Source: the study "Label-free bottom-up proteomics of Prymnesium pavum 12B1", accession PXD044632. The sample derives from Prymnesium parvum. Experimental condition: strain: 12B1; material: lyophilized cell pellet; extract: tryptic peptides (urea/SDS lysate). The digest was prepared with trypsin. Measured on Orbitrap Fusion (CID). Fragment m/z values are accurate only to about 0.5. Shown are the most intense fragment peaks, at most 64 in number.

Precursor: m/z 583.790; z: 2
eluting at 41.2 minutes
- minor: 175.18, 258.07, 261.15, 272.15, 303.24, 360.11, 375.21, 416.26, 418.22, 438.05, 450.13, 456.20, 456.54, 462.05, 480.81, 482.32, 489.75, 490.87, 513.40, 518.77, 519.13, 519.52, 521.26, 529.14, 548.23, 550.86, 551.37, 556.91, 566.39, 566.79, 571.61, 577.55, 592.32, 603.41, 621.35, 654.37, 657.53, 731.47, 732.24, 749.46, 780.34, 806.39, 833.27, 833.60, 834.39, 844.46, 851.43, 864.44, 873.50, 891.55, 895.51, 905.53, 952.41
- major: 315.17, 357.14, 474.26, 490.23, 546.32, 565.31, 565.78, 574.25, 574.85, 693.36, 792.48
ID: STSVVFQDQR - 99%
Explained intensity: 49%
Bond coverage: 8 of 9
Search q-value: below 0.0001
From protein: FAD dependent oxidoreductase domain-containing protein (AB1Y20_001191, A0AB34K703)
Protein positions: 205-214
Order not shown by the fragments: S1-T2
Ions assigned: {"y1": 175.18, "y2": 303.24, "y3": 418.22, "y4": 546.32, "y5": 693.36, "y6": 792.48, "y7": 891.55, "y8 2+": 490.23, "b4": 375.21, "b5": 474.26, "b6": 621.35, "b7": 749.46, "b8": 864.44, "y7-H2O": 873.50, "b3-H2O": 258.07, "b4-H2O": 357.14, "b5-H2O": 456.20, "b6-H2O": 603.41, "b7-H2O": 731.47, "precursor-H2O 2+": 574.85}